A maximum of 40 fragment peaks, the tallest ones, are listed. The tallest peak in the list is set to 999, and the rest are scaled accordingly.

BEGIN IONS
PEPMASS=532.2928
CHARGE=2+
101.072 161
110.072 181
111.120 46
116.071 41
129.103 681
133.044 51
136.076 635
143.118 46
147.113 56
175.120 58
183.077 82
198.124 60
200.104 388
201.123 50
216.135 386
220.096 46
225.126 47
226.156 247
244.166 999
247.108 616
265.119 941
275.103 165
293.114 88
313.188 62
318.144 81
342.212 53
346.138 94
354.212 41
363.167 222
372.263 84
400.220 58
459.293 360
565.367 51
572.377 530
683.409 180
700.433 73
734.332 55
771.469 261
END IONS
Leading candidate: EYAQLSKPK
Posterior probability: 0.99
Close rivals: none in contention
Calculated mass: 1062.5710 Da; Error: +0.1 ppm; Share of listed intensity explained: 83%; Source protein: 60S ribosomal protein L34 (NCU07857, Q7RVY8); Order taken from the database: E1-Y2
Fragment annotation: Imm-Q (101.072), y1-H2O (129.103), Imm-Y (136.076), y1 (147.113), int(SK-H2O) (198.124), int(AQ) (200.104), int(LS) (201.123), int(SK) (216.135), y2-H2O (226.156), y2 (244.166), a2 (265.119), b2-H2O (275.103), b2 (293.114), int(AQL) (313.188), y6-NH3++ (342.212), b3-H2O (346.138), int(YAQ) (363.167), y3 (372.263), int(AQLS) (400.220), y4 (459.293), y5 (572.377), y6-NH3 (683.409), y6 (700.433), y7 (771.469)

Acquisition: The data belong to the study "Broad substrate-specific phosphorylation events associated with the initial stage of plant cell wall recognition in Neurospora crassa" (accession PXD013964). Species: Neurospora crassa. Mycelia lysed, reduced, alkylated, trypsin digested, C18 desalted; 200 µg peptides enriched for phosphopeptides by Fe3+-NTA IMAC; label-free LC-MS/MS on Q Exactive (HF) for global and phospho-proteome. Experimental condition: strain: FGSC 2489; genotype: wild type; medium: Vogel's salts, pre-grown on 2% sucrose; treatment: cellobiose; dose: 0.5%; time: 2 minute. The digesting enzyme was trypsin.